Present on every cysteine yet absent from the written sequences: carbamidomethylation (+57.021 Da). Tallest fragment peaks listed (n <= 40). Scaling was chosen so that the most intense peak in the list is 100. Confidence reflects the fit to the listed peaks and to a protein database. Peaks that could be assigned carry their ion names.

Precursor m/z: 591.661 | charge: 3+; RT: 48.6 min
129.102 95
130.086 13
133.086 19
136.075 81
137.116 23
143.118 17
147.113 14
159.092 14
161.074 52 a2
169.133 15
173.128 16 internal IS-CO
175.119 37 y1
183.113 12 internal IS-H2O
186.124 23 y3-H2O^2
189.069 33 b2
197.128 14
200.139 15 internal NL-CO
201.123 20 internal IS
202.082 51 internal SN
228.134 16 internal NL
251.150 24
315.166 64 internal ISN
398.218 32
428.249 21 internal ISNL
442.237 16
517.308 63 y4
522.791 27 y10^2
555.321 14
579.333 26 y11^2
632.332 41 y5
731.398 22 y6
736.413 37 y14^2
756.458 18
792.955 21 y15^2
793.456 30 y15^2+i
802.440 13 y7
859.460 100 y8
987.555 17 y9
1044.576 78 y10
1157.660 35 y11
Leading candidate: GMISNLLGKGAVDQLTR
Est. probability: 0.99
Modified residues: none
Molecular formula: C75H133N23O24S
Theoretical neutral mass: 1771.9615 Da
Protein's organism: Homo sapiens

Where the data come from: Sample: Homo sapiens. Sample conditions: strain: MDA-MB-231; material: conditioned medium (secretome); method: SILAC, Q Exactive. Protease for the digest: trypsin. Fragmented using HCD.